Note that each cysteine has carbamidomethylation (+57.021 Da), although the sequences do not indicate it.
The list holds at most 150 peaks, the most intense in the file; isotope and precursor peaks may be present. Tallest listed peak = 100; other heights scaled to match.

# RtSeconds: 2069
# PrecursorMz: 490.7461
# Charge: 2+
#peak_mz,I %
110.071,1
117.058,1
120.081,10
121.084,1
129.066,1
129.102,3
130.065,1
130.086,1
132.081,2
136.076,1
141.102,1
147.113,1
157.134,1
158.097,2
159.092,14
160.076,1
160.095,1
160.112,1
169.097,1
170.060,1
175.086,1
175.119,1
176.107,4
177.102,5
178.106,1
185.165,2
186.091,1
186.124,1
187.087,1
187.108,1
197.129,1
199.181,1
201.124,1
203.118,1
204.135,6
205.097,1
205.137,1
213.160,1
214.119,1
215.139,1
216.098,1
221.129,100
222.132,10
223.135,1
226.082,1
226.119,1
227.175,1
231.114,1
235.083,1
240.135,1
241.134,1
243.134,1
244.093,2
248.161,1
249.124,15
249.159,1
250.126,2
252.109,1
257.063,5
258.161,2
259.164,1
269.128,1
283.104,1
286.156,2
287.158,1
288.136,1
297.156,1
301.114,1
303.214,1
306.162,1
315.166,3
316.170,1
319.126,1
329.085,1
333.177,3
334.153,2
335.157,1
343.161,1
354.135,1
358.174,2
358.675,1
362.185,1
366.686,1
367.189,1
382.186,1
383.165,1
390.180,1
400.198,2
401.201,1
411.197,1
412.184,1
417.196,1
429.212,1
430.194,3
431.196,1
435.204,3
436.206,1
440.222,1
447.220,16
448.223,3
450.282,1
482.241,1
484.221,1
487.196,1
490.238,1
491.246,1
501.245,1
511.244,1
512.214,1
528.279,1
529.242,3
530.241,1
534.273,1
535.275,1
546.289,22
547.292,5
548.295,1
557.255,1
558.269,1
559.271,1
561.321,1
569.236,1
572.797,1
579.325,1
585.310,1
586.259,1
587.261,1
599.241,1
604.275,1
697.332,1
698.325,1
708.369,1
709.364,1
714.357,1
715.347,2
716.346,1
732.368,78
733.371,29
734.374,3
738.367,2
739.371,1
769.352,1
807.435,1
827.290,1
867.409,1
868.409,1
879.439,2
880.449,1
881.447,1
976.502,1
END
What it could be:
* TFWVNEGK (very high)
Chemical formula: C46H65N11O13; Calculated mass: 979.4763 Da; Error: +1.3 ppm; Explained intensity: 86%; Protein: Obscurin-like protein 1 (OBSL1, O75147); Protein positions: 254-261; Organism: Homo sapiens
Annotated peaks: 120.08 imm(F), 121.08 imm(F)+i, 129.10 y1-18, 130.09 y1-17, 147.11 y1, 159.09 imm(W), 160.10 imm(W)+i, 186.12 y2-18, 187.11 y2-17, 204.14 y2, 205.14 y2+i, 214.12 internal VN, 216.10 internal NE-28, 221.13 a2, 222.13 a2+i, 223.14 a2+2i, 226.08 internal NE-18, 231.11 b2-18, 244.09 internal NE, 249.12 b2, 250.13 b2+i, 258.16 internal WV-28, 259.16 internal WV-28+i, 283.10 internal NEG-18, 286.16 internal WV, 287.16 internal WV+i, 301.11 internal NEG, 306.16 internal FW-28, 315.17 y3-18, 316.17 y3-18+i, 333.18 y3, 334.15 internal FW, 335.16 internal FW+i, 343.16 internal VNE, 358.17 y6-17^2, 358.68 y6-17^2+i, 366.69 y6^2, 367.19 y6^2+i, 400.20 internal WVN, 401.20 internal WVN+i, 417.20 b3-18, 429.21 y4-18, 430.19 y4-17, 431.20 y4-17+i, 435.20 b3, 436.21 b3+i, 440.22 y7^2, 447.22 y4, 448.22 y4+i, 528.28 y5-18, 529.24 internal WVNE, 530.24 internal WVNE+i, 534.27 b4, 535.28 b4+i, 546.29 y5, 547.29 y5+i, 548.30 y5+2i, 714.36 y6-18, 715.35 y6-17, 716.35 y6-17+i, 732.37 y6, 733.37 y6+i, 734.37 y6+2i, 879.44 y7, 880.45 y7+i, 881.45 y7+2i

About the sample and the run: Taxonomy: Homo sapiens. The digest was prepared with trypsin. Peptides were fragmented with HCD.